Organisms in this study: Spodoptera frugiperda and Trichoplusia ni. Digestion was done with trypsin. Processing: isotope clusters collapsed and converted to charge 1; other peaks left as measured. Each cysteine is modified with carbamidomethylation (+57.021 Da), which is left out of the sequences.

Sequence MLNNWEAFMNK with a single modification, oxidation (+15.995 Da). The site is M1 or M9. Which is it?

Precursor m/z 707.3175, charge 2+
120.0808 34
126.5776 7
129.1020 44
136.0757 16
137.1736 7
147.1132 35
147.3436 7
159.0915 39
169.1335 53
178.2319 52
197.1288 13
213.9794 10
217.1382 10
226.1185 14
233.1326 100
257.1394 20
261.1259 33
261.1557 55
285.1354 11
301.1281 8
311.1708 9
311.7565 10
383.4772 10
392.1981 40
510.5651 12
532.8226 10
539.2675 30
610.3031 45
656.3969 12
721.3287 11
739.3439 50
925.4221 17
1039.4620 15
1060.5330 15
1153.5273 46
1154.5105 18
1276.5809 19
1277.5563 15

Ion evidence (y5 at 610.3031, y6 at 739.3439 and y9 at 1153.5273) fits M1, not M9. The peptide is M[Oxidation]LNNWEAFMNK; the site is M1.

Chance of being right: 99%
Peak assignments:
120.08	imm(F)
129.10	y1-H2O
147.11	y1
159.09	imm(W)
197.13	b2-CH4SO
233.13	a2
261.13	b2
261.16	y2
301.13	internal NW
311.17	b3-CH4SO
392.20	y3
539.27	y4
610.30	y5
721.33	y6-H2O
739.34	y6
925.42	y7
1039.46	y8
1153.53	y9